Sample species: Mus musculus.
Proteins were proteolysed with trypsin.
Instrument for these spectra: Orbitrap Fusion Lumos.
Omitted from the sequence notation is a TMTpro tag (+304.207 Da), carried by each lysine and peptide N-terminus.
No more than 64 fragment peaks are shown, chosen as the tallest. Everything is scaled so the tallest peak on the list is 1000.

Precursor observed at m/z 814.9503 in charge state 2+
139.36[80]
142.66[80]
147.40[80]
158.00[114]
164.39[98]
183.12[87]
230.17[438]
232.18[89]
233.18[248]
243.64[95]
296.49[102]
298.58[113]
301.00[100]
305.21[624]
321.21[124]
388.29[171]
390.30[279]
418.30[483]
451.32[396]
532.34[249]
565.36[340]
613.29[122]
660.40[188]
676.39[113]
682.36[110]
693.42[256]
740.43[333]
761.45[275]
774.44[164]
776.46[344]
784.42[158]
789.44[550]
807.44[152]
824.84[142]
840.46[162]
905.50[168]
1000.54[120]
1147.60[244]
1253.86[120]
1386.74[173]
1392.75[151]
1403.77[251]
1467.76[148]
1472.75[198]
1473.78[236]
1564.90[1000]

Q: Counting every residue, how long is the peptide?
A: 8 amino acid residues.

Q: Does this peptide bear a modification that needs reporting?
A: Yes. To report: oxidation on M5.

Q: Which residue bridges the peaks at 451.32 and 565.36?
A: Observed difference: 114.04. Matching residue: asparagine (N). Residue mass: 114.04.

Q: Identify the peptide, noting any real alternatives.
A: LNQEM(ox)QNK 0.99

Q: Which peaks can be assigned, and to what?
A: 305.21 [whole tag] | 789.44 [b4] | 418.30 [b1] | 451.32 [y1] | 776.46 [y4-CH4SO] | 565.36 [y2] | 390.30 [a1] | 761.45 [a4] | 693.42 [y3] | 532.34 [b2] | 1147.60 [y7-CH4SO] | 660.40 [b3] | 905.50 [y5-CH4SO] | 840.46 [y4] | 1000.54 [b6-CH4SO] | 676.39 [y3-NH3]

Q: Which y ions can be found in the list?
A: y1, y2, y3 and y4.

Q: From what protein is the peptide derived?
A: BBSome complex member BBS7 (Bbs7, Q8K2G4), residues 334 to 341.

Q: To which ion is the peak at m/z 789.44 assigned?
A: The identity of the m/z 789.44 peak is b4: the first 4 residues (LNQE), charge 1+.